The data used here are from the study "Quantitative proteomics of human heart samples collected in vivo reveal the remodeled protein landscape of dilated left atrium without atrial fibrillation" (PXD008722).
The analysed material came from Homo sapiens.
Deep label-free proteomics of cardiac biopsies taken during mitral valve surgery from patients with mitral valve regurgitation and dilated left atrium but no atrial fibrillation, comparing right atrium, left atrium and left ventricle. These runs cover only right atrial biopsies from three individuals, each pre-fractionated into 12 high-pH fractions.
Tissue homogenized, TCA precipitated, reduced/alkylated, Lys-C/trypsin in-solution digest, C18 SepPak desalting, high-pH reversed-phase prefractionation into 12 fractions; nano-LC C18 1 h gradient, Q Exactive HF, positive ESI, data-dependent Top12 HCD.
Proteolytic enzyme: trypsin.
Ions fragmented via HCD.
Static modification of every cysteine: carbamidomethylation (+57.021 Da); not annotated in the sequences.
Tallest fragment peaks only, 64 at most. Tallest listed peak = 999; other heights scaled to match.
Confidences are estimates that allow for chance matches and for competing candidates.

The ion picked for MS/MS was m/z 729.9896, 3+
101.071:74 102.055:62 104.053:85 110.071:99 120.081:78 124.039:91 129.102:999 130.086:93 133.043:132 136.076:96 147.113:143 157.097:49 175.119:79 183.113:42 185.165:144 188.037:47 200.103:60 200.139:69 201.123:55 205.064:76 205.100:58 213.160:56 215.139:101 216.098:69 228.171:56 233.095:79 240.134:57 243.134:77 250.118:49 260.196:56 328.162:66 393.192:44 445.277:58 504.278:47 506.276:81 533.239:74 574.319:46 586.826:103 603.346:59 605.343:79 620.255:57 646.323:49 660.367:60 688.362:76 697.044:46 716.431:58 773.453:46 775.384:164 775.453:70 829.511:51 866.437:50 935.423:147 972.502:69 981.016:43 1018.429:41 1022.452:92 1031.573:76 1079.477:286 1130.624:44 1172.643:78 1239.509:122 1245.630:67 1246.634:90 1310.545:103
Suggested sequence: GM[+15.9949]SQLITMACGSCSNENALK
Reliability: 0.99
PTMs: oxidation on M2 | Chemical formula: C85H146N26O33S4 | Precursor error: +1.9 ppm | Explained intensity: 48% | Bonds covered: 13 of 19 | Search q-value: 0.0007 | Taxon: Homo sapiens | Measured neutral mass: 2186.947 Da | Order taken from the database: G1-M2, S3-L5, T7-M8, C13-S14, N17-A18
Peaks accounted for:
147.113	y1
260.196	y2
445.277	y4
574.319	y5
688.362	y6
935.423	y8
1022.452	y9
1079.477	y10
1239.509	y11
620.255	y11++
1310.545	y12
205.064	b2
533.239	b5
646.323	b6
129.102	y1-H2O
130.086	y1-NH3
101.071	imm. Q
102.055	imm. E
104.053	imm. M
133.043	imm. C(cam)
Likely co-fragmented peptide: VLDDGELLVQQTK (2+), giving b2 213.160, y4 504.278, y5 603.346, y6 716.431, y7 829.511, y11 1245.630